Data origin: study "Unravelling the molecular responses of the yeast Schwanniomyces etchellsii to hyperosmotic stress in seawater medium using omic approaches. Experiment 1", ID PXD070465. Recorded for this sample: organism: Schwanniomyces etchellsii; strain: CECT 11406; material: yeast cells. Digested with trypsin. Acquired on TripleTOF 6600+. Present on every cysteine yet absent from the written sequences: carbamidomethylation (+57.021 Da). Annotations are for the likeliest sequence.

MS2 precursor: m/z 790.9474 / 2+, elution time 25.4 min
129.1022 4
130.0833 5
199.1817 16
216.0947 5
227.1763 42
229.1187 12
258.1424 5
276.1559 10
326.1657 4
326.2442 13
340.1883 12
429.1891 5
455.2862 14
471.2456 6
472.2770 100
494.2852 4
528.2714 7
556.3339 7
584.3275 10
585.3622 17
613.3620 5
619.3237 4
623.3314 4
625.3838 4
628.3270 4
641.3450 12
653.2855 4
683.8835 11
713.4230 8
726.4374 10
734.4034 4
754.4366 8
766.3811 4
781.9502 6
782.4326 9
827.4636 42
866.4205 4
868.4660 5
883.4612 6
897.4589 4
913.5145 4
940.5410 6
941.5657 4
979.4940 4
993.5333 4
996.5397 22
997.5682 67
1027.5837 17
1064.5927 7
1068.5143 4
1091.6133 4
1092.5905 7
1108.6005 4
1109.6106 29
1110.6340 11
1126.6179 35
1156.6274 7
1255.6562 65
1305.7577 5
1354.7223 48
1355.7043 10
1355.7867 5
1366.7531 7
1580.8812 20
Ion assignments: 276.1559 y2, 472.2770 y4, 585.3622 y5, 713.4230 y6, 827.4636 y7, 940.5410 y8, 997.5682 y9, 1126.6179 y10, 1255.6562 y11, 628.3270 y11 2+, 1354.7223 y12, 734.4034 y13 2+, 227.1763 b2, 326.2442 b3, 455.2862 b4, 584.3275 b5, 641.3450 b6, 754.4366 b7, 868.4660 b8, 996.5397 b9, 1109.6106 b10, 1305.7577 b12, 129.1022 y1-H2O, 258.1424 y2-H2O, 1108.6005 y10-H2O, 619.3237 y11-H2O 2+, 623.3314 b6-H2O, 979.4940 b9-NH3, 1091.6133 b10-H2O, 1092.5905 b10-NH3, 199.1817 a2, 556.3339 a5, 726.4374 a7, 781.9502 prec-H2O 2+, 782.4326 prec-NH3 2+, 1580.8812 prec, 229.1187 internal VE, 471.2456 internal LVEE
Leading candidate: LLVEEGLNQLPVEK (high)
Modified residues: none
Chemical formula: C71H121N17O23
Error: -1.2 ppm
Explained intensity: 81%
Backbone bonds with an ion: 11 of 13
Measured neutral mass: 1579.880 Da
Order not shown by the fragments: P11-V12, E13-K14